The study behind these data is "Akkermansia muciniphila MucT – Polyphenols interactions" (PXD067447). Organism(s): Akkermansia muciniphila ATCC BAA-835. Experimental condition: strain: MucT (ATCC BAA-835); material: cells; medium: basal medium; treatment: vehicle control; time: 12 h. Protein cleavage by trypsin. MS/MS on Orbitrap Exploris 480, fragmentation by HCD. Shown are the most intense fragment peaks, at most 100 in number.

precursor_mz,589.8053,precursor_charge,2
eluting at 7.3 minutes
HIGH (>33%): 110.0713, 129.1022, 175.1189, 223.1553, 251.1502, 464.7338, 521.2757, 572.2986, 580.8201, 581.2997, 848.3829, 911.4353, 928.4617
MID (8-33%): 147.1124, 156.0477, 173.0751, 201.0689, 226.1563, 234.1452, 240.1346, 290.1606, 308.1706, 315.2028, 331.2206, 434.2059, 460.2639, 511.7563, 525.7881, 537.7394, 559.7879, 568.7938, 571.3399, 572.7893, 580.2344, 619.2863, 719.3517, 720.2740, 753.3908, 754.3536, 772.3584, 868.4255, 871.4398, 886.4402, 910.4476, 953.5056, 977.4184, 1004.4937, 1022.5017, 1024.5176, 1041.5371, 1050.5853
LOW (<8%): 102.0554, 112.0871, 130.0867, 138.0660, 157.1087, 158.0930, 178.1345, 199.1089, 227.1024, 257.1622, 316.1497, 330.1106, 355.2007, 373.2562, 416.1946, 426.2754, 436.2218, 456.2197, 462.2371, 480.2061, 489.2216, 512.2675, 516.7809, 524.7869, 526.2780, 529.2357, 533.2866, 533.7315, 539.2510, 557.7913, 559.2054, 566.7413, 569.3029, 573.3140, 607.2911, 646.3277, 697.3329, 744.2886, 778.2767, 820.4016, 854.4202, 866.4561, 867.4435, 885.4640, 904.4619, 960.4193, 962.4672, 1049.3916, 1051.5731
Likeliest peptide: HIGPQGEERR (99%)
Modified residues: none; Formula: C48H79N19O16; Monoisotopic mass: 1177.5952 Da; Bond coverage: 7 of 9; Protein match: Glycine dehydrogenase (decarboxylating) (gcvP, B2UNH4); Residues: 11-20; Species: Akkermansia muciniphila; Order not fixed by the main ion series: P4-Q5, G6-E7
Peaks accounted for: 223.1553 (a2); 928.4617 (y8); 175.1189 (y1); 251.1502 (b2); 464.7338 (y8 2+); 110.0713 (Imm-H); 911.4353 (y8-NH3); 521.2757 (y9 2+); 848.3829 (b8); 572.2986 (b6-H2O); 1004.4937 (b9); 331.2206 (y2); 871.4398 (y7); 290.1606 (b3-H2O); 1041.5371 (y9); 910.4476 (y8-H2O); 719.3517 (b7); 460.2639 (y3); 1024.5176 (y9-NH3); 308.1706 (b3); 854.4202 (y7-NH3); 436.2218 (y7 2+); 112.0871 (Imm-R-NH3); 157.1087 (y1-H2O); 646.3277 (y5); 102.0554 (Imm-E); 456.2197 (y8-NH3 2+); 512.2675 (y9-H2O 2+); 820.4016 (a8); 533.2866 (b5); 158.0930 (y1-NH3)